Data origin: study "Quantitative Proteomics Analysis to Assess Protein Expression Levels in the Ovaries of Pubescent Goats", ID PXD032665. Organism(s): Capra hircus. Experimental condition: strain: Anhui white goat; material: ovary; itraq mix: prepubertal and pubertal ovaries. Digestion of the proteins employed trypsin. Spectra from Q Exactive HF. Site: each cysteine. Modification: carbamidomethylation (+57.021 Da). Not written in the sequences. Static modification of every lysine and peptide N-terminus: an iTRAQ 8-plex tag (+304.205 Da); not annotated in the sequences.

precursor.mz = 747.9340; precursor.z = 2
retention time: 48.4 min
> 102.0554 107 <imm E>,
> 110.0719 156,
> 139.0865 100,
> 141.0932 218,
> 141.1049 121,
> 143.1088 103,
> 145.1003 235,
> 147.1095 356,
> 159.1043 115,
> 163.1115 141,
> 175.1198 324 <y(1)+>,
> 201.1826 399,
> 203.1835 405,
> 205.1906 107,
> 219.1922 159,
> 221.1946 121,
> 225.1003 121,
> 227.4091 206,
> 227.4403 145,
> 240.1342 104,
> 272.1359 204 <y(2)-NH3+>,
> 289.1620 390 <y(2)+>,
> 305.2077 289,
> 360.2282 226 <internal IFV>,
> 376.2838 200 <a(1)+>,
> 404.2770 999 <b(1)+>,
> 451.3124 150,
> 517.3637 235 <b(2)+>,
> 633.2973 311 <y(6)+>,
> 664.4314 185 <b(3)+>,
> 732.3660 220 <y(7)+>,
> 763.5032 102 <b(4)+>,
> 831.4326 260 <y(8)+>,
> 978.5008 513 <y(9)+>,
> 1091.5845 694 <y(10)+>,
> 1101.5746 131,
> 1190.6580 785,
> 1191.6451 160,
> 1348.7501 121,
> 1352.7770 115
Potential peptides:
1. VIFVVSAGENR: 99%
Chemical formula: C60[13C]7H111N18[15N]O19
Calculated monoisotopic mass: 1493.8509 Da
Error: +1.7 ppm
Share of listed intensity explained: 50%
Cleavages seen: 7 of 10
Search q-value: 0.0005
Observed mass: 1493.853 Da